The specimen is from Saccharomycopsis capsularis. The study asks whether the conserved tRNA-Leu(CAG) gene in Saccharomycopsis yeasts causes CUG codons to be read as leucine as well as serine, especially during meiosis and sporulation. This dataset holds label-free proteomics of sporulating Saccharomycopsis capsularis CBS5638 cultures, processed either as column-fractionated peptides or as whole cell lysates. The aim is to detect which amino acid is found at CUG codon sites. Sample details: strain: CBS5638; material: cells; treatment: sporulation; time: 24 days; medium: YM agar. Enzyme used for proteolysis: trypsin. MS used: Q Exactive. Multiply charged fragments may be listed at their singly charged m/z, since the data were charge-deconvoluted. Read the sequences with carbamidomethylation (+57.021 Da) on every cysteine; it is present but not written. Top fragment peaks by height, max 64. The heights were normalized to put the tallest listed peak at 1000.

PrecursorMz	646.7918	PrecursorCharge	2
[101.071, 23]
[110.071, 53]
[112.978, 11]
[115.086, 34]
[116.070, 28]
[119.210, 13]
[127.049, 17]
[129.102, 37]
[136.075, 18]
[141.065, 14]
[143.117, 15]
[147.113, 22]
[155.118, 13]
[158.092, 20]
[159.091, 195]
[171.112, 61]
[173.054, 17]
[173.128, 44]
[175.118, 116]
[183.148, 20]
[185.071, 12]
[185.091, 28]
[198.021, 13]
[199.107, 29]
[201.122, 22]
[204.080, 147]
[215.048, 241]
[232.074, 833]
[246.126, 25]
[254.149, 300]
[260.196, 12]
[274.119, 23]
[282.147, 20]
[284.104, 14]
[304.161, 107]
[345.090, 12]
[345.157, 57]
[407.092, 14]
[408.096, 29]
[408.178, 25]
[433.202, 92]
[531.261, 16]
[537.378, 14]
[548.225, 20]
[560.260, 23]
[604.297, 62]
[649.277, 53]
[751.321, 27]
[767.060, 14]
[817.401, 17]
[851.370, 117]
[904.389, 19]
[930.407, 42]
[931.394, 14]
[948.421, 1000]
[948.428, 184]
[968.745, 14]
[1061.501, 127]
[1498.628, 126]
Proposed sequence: ACLPTTTDEQ[Deamidated]R - 99%
Mods: deamidation on Q10
Elemental formula: C51H85N15O22S
Calculated monoisotopic mass: 1291.5714 Da
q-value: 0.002
Source protein: NADH:ubiquinone reductase (non-electrogenic) (DASC09_010990, A0AAV5QGC4)
Residues: 303-313
Precursor neutral mass: 1291.569 Da
Residues the ladder does not order: A1-C2
Explained peaks:
mz,ion
175.118,y_1
304.161,y_2
433.202,y_3
548.225,y_4
649.277,y_5
851.370,y_7
948.428,y_8
1061.501,y_9
531.261,y_9 2+
232.074,b_2
345.157,b_3
158.092,y_1-NH3
930.407,y_8-H2O
931.394,y_8-NH3
204.080,a_2
171.112,internal-PT-CO
199.107,internal-PT
246.126,internal-CL-CO
274.119,internal-CL